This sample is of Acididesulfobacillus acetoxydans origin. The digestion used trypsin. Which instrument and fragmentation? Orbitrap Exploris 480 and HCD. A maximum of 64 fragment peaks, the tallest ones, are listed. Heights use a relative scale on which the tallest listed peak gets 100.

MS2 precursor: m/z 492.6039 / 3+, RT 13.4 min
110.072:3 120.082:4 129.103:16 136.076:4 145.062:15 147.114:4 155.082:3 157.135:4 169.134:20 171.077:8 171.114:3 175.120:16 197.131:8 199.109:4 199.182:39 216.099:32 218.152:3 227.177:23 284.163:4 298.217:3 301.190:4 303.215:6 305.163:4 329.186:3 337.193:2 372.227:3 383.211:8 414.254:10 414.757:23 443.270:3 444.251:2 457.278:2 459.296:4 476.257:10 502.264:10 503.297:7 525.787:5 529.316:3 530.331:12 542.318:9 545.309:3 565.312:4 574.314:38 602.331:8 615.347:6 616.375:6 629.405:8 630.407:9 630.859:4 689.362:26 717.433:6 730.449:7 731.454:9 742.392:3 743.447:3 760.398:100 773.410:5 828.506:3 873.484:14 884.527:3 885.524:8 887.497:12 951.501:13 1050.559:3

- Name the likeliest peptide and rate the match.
  SGALPVSM(ox)TIAEKR, 99%

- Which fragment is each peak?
  b2+ at 145.062 | y1+ at 175.120 | b3+ at 216.099 | int PVS at 284.163 | a4+ at 301.190 | y2+ at 303.215 | b4+ at 329.186 | y3-H2O+ at 414.254 | y8-CH4SO++ at 444.251 | y8++ at 476.257 | y4+ at 503.297 | y9++ at 525.787 | y10-CH4SO++ at 542.318 | y10-H2O++ at 565.312 | y10++ at 574.314 | y5+ at 616.375 | y11++ at 630.859 | y6+ at 717.433 | y8-CH4SO+ at 887.497 | y8+ at 951.501 | y9+ at 1050.559
Probable co-eluting peptide: VGPTVAAAVAK [z=2] - y1+ at 147.114 | y2+ at 218.152 | y5+ at 459.296 | y6+ at 530.331 | y7+ at 629.405 | y8+ at 730.449 | y10+ at 884.527